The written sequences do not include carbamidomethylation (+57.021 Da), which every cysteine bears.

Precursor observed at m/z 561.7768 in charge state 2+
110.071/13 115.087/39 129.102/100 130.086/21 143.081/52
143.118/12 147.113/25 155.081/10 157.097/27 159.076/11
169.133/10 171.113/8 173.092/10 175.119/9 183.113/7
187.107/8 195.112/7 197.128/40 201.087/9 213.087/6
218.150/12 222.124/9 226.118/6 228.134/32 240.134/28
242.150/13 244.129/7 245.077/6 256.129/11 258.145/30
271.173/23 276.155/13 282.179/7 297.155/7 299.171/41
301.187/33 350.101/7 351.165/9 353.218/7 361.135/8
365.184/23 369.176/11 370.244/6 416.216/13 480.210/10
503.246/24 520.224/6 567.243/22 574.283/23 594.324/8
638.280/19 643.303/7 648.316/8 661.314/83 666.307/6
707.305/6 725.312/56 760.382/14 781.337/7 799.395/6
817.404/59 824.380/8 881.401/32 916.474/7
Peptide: AAVGVSASDM[Oxidation]AK - very strong
Modified residues: oxidation on M10; Chemical formula: C45H79N13O18S; Monoisotopic mass: 1121.5387 Da; Matched intensity: 71%; Backbone bonds with an ion: 10 of 11; Precursor neutral mass: 1121.539 Da
Peak identities:
129.102	y1-H2O+
661.314	y7-CH4SO+
817.404	y9-CH4SO+
725.312	y7+
143.081	b2+
299.171	b4+
115.087	a2+
301.187	y3-CH4SO+
228.134	int AVG
881.401	y9+
258.145	int VSA
240.134	int VSA-H2O
147.113	y1+
503.246	y5-CH4SO+
574.283	y6-CH4SO+
365.184	y3+
567.243	y5+
130.086	y1-NH3+
638.280	y6+
760.382	y8-CH4SO+
242.150	b3+
416.216	y4-CH4SO+
218.150	y2+
480.210	y4+
361.135	int SASD
824.380	y8+
244.129	int GVS
916.474	y10-CH4SO+
350.101	int SDM[Oxidation]
226.118	int GVS-H2O
707.305	y7-H2O+

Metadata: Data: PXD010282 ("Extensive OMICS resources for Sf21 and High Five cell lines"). Species listed for the study: Spodoptera frugiperda and Trichoplusia ni. Experimental condition: strain: Sf21; material: cells; extract: tryptic peptides, high pH reversed-phase prefractionated; method: MaxQuant Andromeda peak list, HCD FTMS. Digestion of the proteins employed trypsin. Fragments with a clear isotope pattern were recalculated as singly charged ions.